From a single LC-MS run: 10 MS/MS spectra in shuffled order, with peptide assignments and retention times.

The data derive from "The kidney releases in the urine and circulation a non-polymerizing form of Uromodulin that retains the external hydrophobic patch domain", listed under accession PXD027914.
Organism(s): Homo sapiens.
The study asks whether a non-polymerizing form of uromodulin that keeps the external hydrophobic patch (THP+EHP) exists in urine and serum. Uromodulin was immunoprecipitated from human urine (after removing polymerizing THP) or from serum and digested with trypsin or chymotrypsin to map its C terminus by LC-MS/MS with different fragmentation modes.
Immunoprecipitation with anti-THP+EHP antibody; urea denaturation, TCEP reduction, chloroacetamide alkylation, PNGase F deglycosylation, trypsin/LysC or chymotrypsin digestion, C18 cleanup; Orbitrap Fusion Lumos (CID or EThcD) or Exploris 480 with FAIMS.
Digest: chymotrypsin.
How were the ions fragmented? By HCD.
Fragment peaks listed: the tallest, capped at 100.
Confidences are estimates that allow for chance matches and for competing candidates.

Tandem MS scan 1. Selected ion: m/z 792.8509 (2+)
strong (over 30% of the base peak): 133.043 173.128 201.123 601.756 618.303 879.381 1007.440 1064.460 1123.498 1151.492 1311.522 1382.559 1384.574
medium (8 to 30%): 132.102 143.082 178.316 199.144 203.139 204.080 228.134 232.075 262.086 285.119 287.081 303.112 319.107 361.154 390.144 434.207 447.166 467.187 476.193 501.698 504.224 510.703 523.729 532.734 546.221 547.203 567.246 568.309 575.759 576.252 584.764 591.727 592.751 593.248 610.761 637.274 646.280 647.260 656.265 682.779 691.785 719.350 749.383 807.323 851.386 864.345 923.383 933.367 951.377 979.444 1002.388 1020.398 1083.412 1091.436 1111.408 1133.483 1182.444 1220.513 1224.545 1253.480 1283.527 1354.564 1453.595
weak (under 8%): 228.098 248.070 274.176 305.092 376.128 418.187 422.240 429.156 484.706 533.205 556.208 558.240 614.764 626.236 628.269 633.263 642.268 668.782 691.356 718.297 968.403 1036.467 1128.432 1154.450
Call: SIC[Carbamidomethyl]TRTC[Carbamidomethyl]QGSC[Carbamidomethyl]AAL (almost certain, 99%)
Explained peaks:
m/z 132.102: y1
m/z 203.139: y2
m/z 274.176: y3
m/z 434.207: y4
m/z 1123.498: y10
m/z 1224.545: y11
m/z 1384.574: y12
m/z 201.123: b2
m/z 361.154: b3
m/z 618.303: b5
m/z 719.350: b6
m/z 879.381: b7
m/z 1007.440: b8
m/z 504.224: b8²⁺
m/z 1064.460: b9
m/z 532.734: b9²⁺
m/z 1151.492: b10
m/z 576.252: b10²⁺
m/z 1311.522: b11
m/z 656.265: b11²⁺
m/z 1382.559: b12
m/z 691.785: b12²⁺
m/z 1453.595: b13
m/z 523.729: b9-H2O²⁺
m/z 1133.483: b10-H2O
m/z 567.246: b10-H2O²⁺
m/z 647.260: b11-H2O²⁺
m/z 682.779: b12-H2O²⁺
m/z 718.297: b13-H2O²⁺
m/z 173.128: a2
m/z 691.356: a6
m/z 851.386: a7
m/z 979.444: a8
m/z 1036.467: a9
m/z 1283.527: a11
m/z 1354.564: a12
m/z 143.082: int(AA)
m/z 204.080: int(C[Carbamidomethyl]A-CO)
m/z 232.075: int(C[Carbamidomethyl]A)
m/z 248.070: int(SC[Carbamidomethyl])
m/z 262.086: int(C[Carbamidomethyl]T)
m/z 287.081: int(GSC[Carbamidomethyl]-H2O)
m/z 303.112: int(C[Carbamidomethyl]AA)
m/z 305.092: int(GSC[Carbamidomethyl])
m/z 319.107: int(SC[Carbamidomethyl]A)
m/z 376.128: int(GSC[Carbamidomethyl]A)
m/z 390.144: int(TC[Carbamidomethyl]Q)
m/z 418.187: int(C[Carbamidomethyl]TR)
m/z 447.166: int(TC[Carbamidomethyl]QG)
m/z 133.043: immonium C(cam)
Elution time: 24.7 minutes

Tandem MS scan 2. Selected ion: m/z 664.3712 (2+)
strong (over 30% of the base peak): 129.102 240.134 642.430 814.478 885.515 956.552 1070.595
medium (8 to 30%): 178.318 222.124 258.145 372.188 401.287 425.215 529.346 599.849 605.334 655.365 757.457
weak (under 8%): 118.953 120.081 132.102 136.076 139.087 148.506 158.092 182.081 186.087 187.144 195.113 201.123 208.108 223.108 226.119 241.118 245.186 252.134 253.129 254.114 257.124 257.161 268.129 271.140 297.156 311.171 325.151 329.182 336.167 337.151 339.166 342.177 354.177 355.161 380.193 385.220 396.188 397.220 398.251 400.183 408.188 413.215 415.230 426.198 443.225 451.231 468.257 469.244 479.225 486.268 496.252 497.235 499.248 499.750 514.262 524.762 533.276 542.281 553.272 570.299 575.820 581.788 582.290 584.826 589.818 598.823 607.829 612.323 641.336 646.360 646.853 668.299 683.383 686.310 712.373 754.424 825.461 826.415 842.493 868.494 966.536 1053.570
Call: EKNAAGDLQRLL (almost certain, 99%)
Explained peaks:
m/z 132.102: y1
m/z 245.186: y2
m/z 401.287: y3
m/z 529.346: y4
m/z 642.430: y5
m/z 757.457: y6
m/z 814.478: y7
m/z 885.515: y8
m/z 956.552: y9
m/z 1070.595: y10
m/z 599.849: y11²⁺
m/z 258.145: b2
m/z 372.188: b3
m/z 443.225: b4
m/z 514.262: b5
m/z 686.310: b7
m/z 542.281: b10²⁺
m/z 598.823: b11²⁺
m/z 868.494: y8-NH3
m/z 1053.570: y10-NH3
m/z 240.134: b2-H2O
m/z 241.118: b2-NH3
m/z 354.177: b3-H2O
m/z 355.161: b3-NH3
m/z 425.215: b4-H2O
m/z 426.198: b4-NH3
m/z 496.252: b5-H2O
m/z 497.235: b5-NH3
m/z 553.272: b6-H2O
m/z 668.299: b7-H2O
m/z 533.276: b10-H2O²⁺
m/z 589.818: b11-H2O²⁺
m/z 415.230: a4
m/z 486.268: a5
m/z 655.365: prec-H2O²⁺
m/z 158.092: int(NA-CO)
m/z 186.087: int(NA)
m/z 257.124: int(NAA)
m/z 385.220: int(KNAA)
m/z 398.251: int(LQR)
Elution time: 48.2 minutes

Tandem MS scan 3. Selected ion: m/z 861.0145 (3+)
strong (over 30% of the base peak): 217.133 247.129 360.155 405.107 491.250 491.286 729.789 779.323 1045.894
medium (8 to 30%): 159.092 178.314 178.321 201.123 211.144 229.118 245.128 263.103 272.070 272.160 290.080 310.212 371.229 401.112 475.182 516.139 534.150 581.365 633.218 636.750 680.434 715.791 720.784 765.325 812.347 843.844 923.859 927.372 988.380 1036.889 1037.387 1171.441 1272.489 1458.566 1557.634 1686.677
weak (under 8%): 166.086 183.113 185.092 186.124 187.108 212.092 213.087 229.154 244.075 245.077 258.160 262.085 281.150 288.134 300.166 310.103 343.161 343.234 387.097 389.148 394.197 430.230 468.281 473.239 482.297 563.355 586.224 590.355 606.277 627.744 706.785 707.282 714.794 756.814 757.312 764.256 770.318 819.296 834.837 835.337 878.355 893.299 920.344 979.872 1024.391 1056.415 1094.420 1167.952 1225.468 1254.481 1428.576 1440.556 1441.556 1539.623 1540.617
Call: GKNTC[Carbamidomethyl]NHDEDTWVEC[Carbamidomethyl]EDPFDL (almost certain, 99%)
Explained peaks:
m/z 247.129: y2
m/z 394.197: y3
m/z 491.250: y4
m/z 606.277: y5
m/z 1024.391: y8
m/z 186.124: b2
m/z 300.166: b3
m/z 812.347: b7
m/z 927.372: b8
m/z 1056.415: b9
m/z 1171.441: b10
m/z 586.224: b10²⁺
m/z 1272.489: b11
m/z 636.750: b11²⁺
m/z 1458.566: b12
m/z 729.789: b12²⁺
m/z 1557.634: b13
m/z 779.323: b13²⁺
m/z 1686.677: b14
m/z 843.844: b14²⁺
m/z 923.859: b15²⁺
m/z 988.380: b16²⁺
m/z 1045.894: b17²⁺
m/z 1094.420: b18²⁺
m/z 1167.952: b19²⁺
m/z 1225.468: b20²⁺
m/z 229.118: y2-H2O
m/z 473.239: y4-H2O
m/z 1254.481: b11-H2O
m/z 627.744: b11-H2O²⁺
m/z 1440.556: b12-H2O
m/z 720.784: b12-H2O²⁺
m/z 1539.623: b13-H2O
m/z 1540.617: b13-NH3
m/z 770.318: b13-H2O²⁺
m/z 834.837: b14-H2O²⁺
m/z 835.337: b14-NH3²⁺
m/z 979.872: b16-NH3²⁺
m/z 1036.889: b17-H2O²⁺
m/z 1037.387: b17-NH3²⁺
m/z 185.092: int(DP-CO)
m/z 213.087: int(DP)
m/z 217.133: int(PF-CO)
m/z 244.075: int(TC[Carbamidomethyl]-H2O)
m/z 245.077: int(DE)
m/z 245.128: int(PF)
m/z 262.085: int(TC[Carbamidomethyl])
m/z 263.103: int(FD)
m/z 272.070: int(EC[Carbamidomethyl]-H2O)
m/z 288.134: int(TW)
m/z 290.080: int(EC[Carbamidomethyl])
m/z 360.155: int(DPF)
m/z 387.097: int(C[Carbamidomethyl]ED-H2O)
m/z 389.148: int(VEC[Carbamidomethyl])
m/z 405.107: int(C[Carbamidomethyl]ED)
m/z 475.182: int(DPFD)
m/z 534.150: int(EC[Carbamidomethyl]ED)
m/z 159.092: immonium W
m/z 1441.556: b12-H2O+i
Elution time: 91.0 minutes

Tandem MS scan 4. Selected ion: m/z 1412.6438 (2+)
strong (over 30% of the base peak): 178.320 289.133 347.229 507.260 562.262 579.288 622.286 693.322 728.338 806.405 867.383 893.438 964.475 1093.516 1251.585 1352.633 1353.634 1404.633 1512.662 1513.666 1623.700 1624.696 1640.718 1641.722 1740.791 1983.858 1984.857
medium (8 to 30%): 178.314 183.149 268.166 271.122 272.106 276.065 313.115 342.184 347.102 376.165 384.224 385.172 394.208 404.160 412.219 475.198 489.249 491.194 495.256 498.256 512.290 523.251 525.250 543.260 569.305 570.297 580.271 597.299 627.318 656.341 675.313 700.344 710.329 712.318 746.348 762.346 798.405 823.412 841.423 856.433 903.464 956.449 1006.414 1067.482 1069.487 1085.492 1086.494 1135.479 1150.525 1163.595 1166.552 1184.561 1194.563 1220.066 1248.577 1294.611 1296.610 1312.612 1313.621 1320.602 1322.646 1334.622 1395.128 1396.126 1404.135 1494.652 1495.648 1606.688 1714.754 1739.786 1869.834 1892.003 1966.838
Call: GQGSGPIMLDEVQC[Carbamidomethyl]TGTEASLADC[Carbamidomethyl]KSL (almost certain, 99%)
Explained peaks:
m/z 347.229: y3
m/z 507.260: y4
m/z 622.286: y5
m/z 693.322: y6
m/z 806.405: y7
m/z 893.438: y8
m/z 964.475: y9
m/z 1093.516: y10
m/z 1194.563: y11
m/z 1251.585: y12
m/z 1352.633: y13
m/z 1512.662: y14
m/z 1640.718: y15
m/z 1739.786: y16
m/z 1983.858: y18
m/z 597.299: b7
m/z 728.338: b8
m/z 841.423: b9
m/z 956.449: b10
m/z 1085.492: b11
m/z 1184.561: b12
m/z 1312.612: b13
m/z 489.249: y4-H2O
m/z 675.313: y6-H2O
m/z 1334.622: y13-H2O
m/z 1494.652: y14-H2O
m/z 1495.648: y14-NH3
m/z 1623.700: y15-NH3
m/z 1966.838: y18-NH3
m/z 313.115: b4-NH3
m/z 579.288: b7-H2O
m/z 580.271: b7-NH3
m/z 710.329: b8-H2O
m/z 823.412: b9-H2O
m/z 1067.482: b11-H2O
m/z 1166.552: b12-H2O
m/z 1294.611: b13-H2O
m/z 569.305: a7
m/z 700.344: a8
m/z 1404.135: prec-NH3²⁺
m/z 268.166: int(GPI)
m/z 276.065: int(DC[Carbamidomethyl])
m/z 289.133: int(C[Carbamidomethyl]K)
m/z 342.184: int(PIM)
m/z 347.102: int(ADC[Carbamidomethyl])
m/z 376.165: int(C[Carbamidomethyl]KS)
m/z 404.160: int(DC[Carbamidomethyl]K)
m/z 475.198: int(ADC[Carbamidomethyl]K)
m/z 491.194: int(DC[Carbamidomethyl]KS)
m/z 570.297: int(PIMLD)
m/z 1086.494: b11+i
m/z 1313.621: b13+i
m/z 1353.634: y13+i
m/z 1404.633: prec-NH3²⁺+i
m/z 1513.666: y14+i
m/z 1624.696: y15-NH3+i
m/z 1641.722: y15+i
m/z 1740.791: y16+i
m/z 1984.857: y18+i
Elution time: 101.5 minutes

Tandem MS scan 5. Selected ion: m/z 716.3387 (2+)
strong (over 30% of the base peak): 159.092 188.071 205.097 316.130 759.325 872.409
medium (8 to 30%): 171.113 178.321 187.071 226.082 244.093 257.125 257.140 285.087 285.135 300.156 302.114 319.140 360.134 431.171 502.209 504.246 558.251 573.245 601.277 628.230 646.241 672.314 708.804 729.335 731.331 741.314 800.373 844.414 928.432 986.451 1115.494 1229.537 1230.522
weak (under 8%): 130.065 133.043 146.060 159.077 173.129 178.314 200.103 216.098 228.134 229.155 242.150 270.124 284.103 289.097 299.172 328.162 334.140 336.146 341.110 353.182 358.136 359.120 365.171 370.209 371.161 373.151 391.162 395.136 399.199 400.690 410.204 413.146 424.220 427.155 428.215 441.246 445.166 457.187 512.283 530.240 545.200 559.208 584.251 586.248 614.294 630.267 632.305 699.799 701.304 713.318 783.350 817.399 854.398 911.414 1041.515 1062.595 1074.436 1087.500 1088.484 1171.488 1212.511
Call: VAAC[Carbamidomethyl]QAAGAQLGEW (almost certain, 98%)
Explained peaks:
m/z 205.097: y1
m/z 334.140: y2
m/z 391.162: y3
m/z 504.246: y4
m/z 632.305: y5
m/z 171.113: b2
m/z 242.150: b3
m/z 530.240: b5
m/z 601.277: b6
m/z 672.314: b7
m/z 729.335: b8
m/z 800.373: b9
m/z 928.432: b10
m/z 1041.515: b11
m/z 316.130: y2-H2O
m/z 373.151: y3-H2O
m/z 614.294: y5-H2O
m/z 584.251: b6-NH3
m/z 783.350: b9-NH3
m/z 200.103: int(AAG)
m/z 257.125: int(GAQ)
m/z 299.172: int(QLG)
m/z 300.156: int(LGE)
m/z 328.162: int(QAAG)
m/z 360.134: int(AC[Carbamidomethyl]Q)
m/z 370.209: int(GAQL)
m/z 428.215: int(QLGE)
m/z 431.171: int(AAC[Carbamidomethyl]Q)
m/z 133.043: immonium C(cam)
m/z 159.092: immonium W
Elution time: 75.5 minutes

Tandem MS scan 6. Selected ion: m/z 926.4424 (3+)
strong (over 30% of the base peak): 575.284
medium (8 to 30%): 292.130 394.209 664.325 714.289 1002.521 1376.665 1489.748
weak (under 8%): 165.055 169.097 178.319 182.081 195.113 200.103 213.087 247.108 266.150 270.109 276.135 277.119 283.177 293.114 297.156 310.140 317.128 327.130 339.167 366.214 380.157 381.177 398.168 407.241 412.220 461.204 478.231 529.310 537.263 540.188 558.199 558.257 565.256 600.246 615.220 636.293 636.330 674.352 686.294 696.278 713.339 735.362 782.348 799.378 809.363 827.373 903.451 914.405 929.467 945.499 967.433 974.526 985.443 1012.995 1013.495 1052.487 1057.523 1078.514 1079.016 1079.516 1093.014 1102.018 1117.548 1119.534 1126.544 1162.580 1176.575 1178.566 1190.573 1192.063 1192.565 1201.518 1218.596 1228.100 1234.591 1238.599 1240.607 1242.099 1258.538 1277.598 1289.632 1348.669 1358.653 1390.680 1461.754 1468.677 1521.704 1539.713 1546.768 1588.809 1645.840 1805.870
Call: GGPDAC[Carbamidomethyl]GVISATDGPLAPC[Carbamidomethyl]HGLVPPAQY (almost certain, 99%)
Explained peaks:
m/z 182.081: y1
m/z 310.140: y2
m/z 381.177: y3
m/z 478.231: y4
m/z 575.284: y5
m/z 674.352: y6
m/z 1238.599: y11
m/z 1190.573: y23²⁺
m/z 327.130: b4
m/z 398.168: b5
m/z 558.199: b6
m/z 615.220: b7
m/z 714.289: b8
m/z 827.373: b9
m/z 914.405: b10
m/z 985.443: b11
m/z 1201.518: b13
m/z 1258.538: b14
m/z 1468.677: b16
m/z 1539.713: b17
m/z 967.433: b20²⁺
m/z 1052.487: b22²⁺
m/z 1102.018: b23²⁺
m/z 1234.591: b26²⁺
m/z 292.130: y2-H2O
m/z 293.114: y2-NH3
m/z 461.204: y4-NH3
m/z 558.257: y5-NH3
m/z 380.157: b5-H2O
m/z 540.188: b6-H2O
m/z 696.278: b8-H2O
m/z 809.363: b9-H2O
m/z 1521.704: b17-H2O
m/z 1093.014: b23-H2O²⁺
m/z 686.294: a8
m/z 799.378: a9
m/z 169.097: int(AP)
m/z 195.113: int(PP)
m/z 200.103: int(AQ)
m/z 213.087: int(PD)
m/z 266.150: int(PPA)
m/z 270.109: int(GPD)
m/z 297.156: int(PAQ)
m/z 317.128: int(C[Carbamidomethyl]GV)
m/z 394.209: int(PPAQ)
m/z 407.241: int(HGLV)
m/z 565.256: int(PC[Carbamidomethyl]HGL)
m/z 600.246: int(PDAC[Carbamidomethyl]GV)
m/z 664.325: int(PC[Carbamidomethyl]HGLV)
Elution time: 110.9 minutes

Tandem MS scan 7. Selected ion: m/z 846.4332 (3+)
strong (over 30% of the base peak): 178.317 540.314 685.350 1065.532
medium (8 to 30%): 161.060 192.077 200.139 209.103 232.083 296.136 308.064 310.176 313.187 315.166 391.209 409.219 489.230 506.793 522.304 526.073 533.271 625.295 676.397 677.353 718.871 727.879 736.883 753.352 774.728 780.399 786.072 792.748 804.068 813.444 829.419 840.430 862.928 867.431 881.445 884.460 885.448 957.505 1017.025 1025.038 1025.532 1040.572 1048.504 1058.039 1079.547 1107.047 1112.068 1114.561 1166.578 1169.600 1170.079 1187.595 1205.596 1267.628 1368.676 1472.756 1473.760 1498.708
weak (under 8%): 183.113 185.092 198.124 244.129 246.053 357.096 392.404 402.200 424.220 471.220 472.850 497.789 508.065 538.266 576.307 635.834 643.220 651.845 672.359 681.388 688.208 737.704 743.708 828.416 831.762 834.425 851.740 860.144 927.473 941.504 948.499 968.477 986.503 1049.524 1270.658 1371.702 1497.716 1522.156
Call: KADSSPVKAGVETTTPSKQSNNKY (almost certain, 99%)
Explained peaks:
m/z 310.176: y2
m/z 424.220: y3
m/z 538.266: y4
m/z 625.295: y5
m/z 753.352: y6
m/z 881.445: y7
m/z 968.477: y8
m/z 1065.532: y9
m/z 533.271: y9²⁺
m/z 1166.578: y10
m/z 1267.628: y11
m/z 1368.676: y12
m/z 1497.716: y13
m/z 862.928: y16²⁺
m/z 1025.038: y19²⁺
m/z 1112.068: y21²⁺
m/z 200.139: b2
m/z 315.166: b3
m/z 402.200: b4
m/z 489.230: b5
m/z 685.350: b7
m/z 813.444: b8
m/z 941.504: b10
m/z 1040.572: b11
m/z 1270.658: b13
m/z 635.834: b13²⁺
m/z 1371.702: b14
m/z 1472.756: b15
m/z 736.883: b15²⁺
m/z 1114.561: b22²⁺
m/z 1048.504: y9-NH3
m/z 183.113: b2-NH3
m/z 471.220: b5-H2O
m/z 576.307: b12-H2O²⁺
m/z 677.353: b14-H2O²⁺
m/z 727.879: b15-H2O²⁺
m/z 884.460: b18-NH3²⁺
m/z 948.499: b19-NH3²⁺
m/z 840.430: prec-H2O³⁺
m/z 185.092: int(SP)
m/z 313.187: int(PSK)
m/z 1473.760: b15+i
m/z 1498.708: y13+i
Elution time: 9.1 minutes

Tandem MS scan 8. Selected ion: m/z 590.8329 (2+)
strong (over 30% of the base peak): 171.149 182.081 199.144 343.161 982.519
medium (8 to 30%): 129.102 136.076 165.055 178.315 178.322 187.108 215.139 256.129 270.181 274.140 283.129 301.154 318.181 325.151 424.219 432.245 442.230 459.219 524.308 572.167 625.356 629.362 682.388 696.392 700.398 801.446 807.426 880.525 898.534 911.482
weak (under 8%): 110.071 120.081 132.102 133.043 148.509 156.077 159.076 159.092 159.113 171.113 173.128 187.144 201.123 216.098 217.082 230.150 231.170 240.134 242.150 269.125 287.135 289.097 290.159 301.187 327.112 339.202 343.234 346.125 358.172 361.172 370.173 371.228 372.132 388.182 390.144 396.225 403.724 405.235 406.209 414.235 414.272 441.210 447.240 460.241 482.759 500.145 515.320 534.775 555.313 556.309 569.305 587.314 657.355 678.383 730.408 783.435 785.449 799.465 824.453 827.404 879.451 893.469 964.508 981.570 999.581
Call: VVASQATKLTY (almost certain, 99%)
Explained peaks:
m/z 182.081: y1
m/z 283.129: y2
m/z 524.308: y4
m/z 625.356: y5
m/z 696.392: y6
m/z 824.453: y7
m/z 911.482: y8
m/z 982.519: y9
m/z 199.144: b2
m/z 270.181: b3
m/z 556.309: b6
m/z 657.355: b7
m/z 785.449: b8
m/z 898.534: b9
m/z 999.581: b10
m/z 678.383: y6-H2O
m/z 807.426: y7-NH3
m/z 403.724: y7-H2O²⁺
m/z 893.469: y8-H2O
m/z 447.240: y8-H2O²⁺
m/z 964.508: y9-H2O
m/z 482.759: y9-H2O²⁺
m/z 339.202: b4-H2O
m/z 880.525: b9-H2O
m/z 981.570: b10-H2O
m/z 171.149: a2
m/z 629.362: a7
m/z 159.076: int(AS)
m/z 171.113: int(VA)
m/z 187.144: int(LT-CO)
m/z 215.139: int(LT)
m/z 216.098: int(SQ)
m/z 230.150: int(TK)
m/z 269.125: int(ASQ-H2O)
m/z 287.135: int(ASQ)
m/z 301.187: int(ATK)
m/z 343.234: int(TKL)
m/z 358.172: int(ASQA)
m/z 388.182: int(SQAT)
m/z 414.272: int(ATKL)
m/z 136.076: immonium Y
Elution time: 31.2 minutes

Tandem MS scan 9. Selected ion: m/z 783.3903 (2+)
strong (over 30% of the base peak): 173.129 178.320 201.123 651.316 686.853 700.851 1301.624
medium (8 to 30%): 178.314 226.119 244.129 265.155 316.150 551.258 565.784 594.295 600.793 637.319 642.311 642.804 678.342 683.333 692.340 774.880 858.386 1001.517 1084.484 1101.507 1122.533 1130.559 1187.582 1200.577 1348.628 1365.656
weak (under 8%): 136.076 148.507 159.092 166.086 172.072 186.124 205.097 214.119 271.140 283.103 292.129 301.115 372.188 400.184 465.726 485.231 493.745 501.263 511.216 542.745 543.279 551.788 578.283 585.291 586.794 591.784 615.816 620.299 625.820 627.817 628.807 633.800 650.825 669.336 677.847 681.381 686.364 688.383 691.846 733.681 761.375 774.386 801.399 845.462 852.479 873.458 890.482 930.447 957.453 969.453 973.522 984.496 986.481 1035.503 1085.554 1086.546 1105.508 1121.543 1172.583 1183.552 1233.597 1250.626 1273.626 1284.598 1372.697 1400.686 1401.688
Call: TVDKSRWQEGNVF (almost certain, 99%)
Explained peaks:
m/z 166.086: y1
m/z 265.155: y2
m/z 1035.503: y8
m/z 1122.533: y9
m/z 1250.626: y10
m/z 625.820: y10²⁺
m/z 1365.656: y11
m/z 683.333: y11²⁺
m/z 201.123: b2
m/z 316.150: b3
m/z 873.458: b7
m/z 1001.517: b8
m/z 501.263: b8²⁺
m/z 1130.559: b9
m/z 565.784: b9²⁺
m/z 1187.582: b10
m/z 594.295: b10²⁺
m/z 1301.624: b11
m/z 651.316: b11²⁺
m/z 1400.686: b12
m/z 700.851: b12²⁺
m/z 1105.508: y9-NH3
m/z 1233.597: y10-NH3
m/z 1348.628: y11-NH3
m/z 984.496: b8-NH3
m/z 585.291: b10-H2O²⁺
m/z 1284.598: b11-NH3
m/z 642.311: b11-H2O²⁺
m/z 642.804: b11-NH3²⁺
m/z 691.846: b12-H2O²⁺
m/z 692.340: b12-NH3²⁺
m/z 173.129: a2
m/z 845.462: a7
m/z 973.522: a8
m/z 1273.626: a11
m/z 1372.697: a12
m/z 774.386: prec-H2O²⁺
m/z 774.880: prec-NH3²⁺
m/z 172.072: int(GN)
m/z 186.124: int(NV-CO)
m/z 214.119: int(NV)
m/z 244.129: int(DK)
m/z 271.140: int(GNV)
m/z 283.103: int(EGN-H2O)
m/z 301.115: int(EGN)
m/z 400.184: int(EGNV)
m/z 159.092: immonium W
m/z 1401.688: b12+i
Elution time: 39.3 minutes

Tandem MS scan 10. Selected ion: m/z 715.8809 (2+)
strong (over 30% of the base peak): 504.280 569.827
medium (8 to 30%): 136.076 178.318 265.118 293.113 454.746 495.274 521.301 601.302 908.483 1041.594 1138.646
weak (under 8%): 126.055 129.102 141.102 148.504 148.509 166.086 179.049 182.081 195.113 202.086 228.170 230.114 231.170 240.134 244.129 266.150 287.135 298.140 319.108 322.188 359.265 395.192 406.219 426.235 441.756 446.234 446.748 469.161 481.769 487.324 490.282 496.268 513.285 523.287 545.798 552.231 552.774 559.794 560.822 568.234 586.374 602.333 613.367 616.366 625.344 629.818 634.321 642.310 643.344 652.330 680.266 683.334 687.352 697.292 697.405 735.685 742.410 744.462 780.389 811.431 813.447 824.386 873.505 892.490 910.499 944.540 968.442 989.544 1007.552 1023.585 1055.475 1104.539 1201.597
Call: YEPPAEKEQKVL (almost certain, 99%)
Explained peaks:
m/z 231.170: y2
m/z 359.265: y3
m/z 487.324: y4
m/z 616.366: y5
m/z 744.462: y6
m/z 873.505: y7
m/z 944.540: y8
m/z 1041.594: y9
m/z 521.301: y9²⁺
m/z 1138.646: y10
m/z 569.827: y10²⁺
m/z 293.113: b2
m/z 1023.585: y9-H2O
m/z 560.822: y10-H2O²⁺
m/z 625.344: y11-H2O²⁺
m/z 1055.475: b9-NH3
m/z 265.118: a2
m/z 195.113: int(PP)
m/z 228.170: int(KV)
m/z 266.150: int(PPA)
m/z 298.140: int(PAE)
m/z 395.192: int(EPPA)
m/z 426.235: int(PAEK)
m/z 523.287: int(PPAEK)
m/z 652.330: int(PPAEKE)
m/z 683.334: int(PAEKEQ)
m/z 136.076: immonium Y
Elution time: 23.0 minutes